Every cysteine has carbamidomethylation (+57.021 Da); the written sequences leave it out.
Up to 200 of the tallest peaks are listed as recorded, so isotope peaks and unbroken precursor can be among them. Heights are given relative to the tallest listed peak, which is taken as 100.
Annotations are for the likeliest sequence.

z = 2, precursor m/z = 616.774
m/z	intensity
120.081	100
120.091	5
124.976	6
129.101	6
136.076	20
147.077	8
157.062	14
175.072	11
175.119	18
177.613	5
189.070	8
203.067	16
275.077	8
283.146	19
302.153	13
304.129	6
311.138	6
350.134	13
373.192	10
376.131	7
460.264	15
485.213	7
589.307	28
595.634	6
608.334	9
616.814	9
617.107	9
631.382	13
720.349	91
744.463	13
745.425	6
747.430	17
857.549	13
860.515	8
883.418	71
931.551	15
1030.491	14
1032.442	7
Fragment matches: 175.119 is y1 +R; 460.264 is y3 +WV; 589.307 is y4 +E; 720.349 is y5 +M; 883.418 is y6 +Y; 1030.491 is y7 +F; 203.067 is b2 +SD; 350.134 is b3 +F; 175.072 is a2; 283.146 is internal-FY-CO; 311.138 is internal-FY; 120.081 is immonium F; 136.076 is immonium Y
Shortlist:
  SDFYMEWVR (99%)
Formula: C57H77N13O16S; Intensity explained: 65%; Cleavages seen: 6 of 8; Precursor neutral mass: 1231.533 Da; Cleavage: one end was not made by the enzyme

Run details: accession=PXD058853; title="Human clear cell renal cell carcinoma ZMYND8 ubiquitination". The sample under study is from Homo sapiens. The study asks how the ubiquitin ligase adaptor SPOP modifies ZMYND8 in clear cell renal cell carcinoma and drives mTOR inhibitor resistance. For this dataset, tagged ZMYND8 was co-expressed with ubiquitin and SPOP in 293T cells and immunopurified (anti-HA or anti-Flag) to map ubiquitination sites. Proteolytic enzyme: trypsin. These spectra were measured on LTQ Orbitrap Elite. Processing: isotope clusters collapsed and converted to charge 1; other peaks left as measured.